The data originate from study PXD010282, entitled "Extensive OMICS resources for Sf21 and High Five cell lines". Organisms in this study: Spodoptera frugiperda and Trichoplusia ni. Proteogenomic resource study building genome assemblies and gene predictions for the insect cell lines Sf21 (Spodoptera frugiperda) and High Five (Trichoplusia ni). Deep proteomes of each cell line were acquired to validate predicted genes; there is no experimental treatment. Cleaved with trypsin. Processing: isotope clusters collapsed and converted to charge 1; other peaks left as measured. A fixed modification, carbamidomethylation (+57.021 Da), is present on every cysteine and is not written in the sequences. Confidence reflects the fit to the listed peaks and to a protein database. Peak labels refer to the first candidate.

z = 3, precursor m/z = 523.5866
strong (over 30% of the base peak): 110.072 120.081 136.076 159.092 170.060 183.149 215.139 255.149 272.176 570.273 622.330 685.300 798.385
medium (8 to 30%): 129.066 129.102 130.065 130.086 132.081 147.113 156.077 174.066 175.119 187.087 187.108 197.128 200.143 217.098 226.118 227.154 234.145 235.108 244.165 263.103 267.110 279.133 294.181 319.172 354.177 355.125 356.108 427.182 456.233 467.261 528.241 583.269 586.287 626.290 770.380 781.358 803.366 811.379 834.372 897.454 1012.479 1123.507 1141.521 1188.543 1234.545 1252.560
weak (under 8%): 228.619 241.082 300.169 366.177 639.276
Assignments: {"immonium H": 110.072, "immonium W": 159.092, "y1": 175.119, "y4++": 228.619, "a2": 272.176, "b2": 300.169, "y3": 319.172, "y4": 456.233, "y5": 570.273, "y11-H2O++": 626.290, "y6": 685.300, "y7-NH3": 781.358, "y7": 798.385, "y8": 897.454, "y9": 1012.479, "y10-H2O": 1123.507, "y10": 1141.521, "y11-NH3": 1252.560}
Interpretation: WIQEDVLDNHGSR, probability 0.99
Mods: none; Formula: C67H101N21O23; Calculated monoisotopic mass: 1567.7379 Da; Error: +0.0 ppm; Share of listed intensity explained: 32%; Backbone bonds with an ion: 10 of 12; Neutral mass: 1567.738 Da; Termini: one end was not made by the enzyme; Order not fixed by the main ion series: W1-I2, G11-S12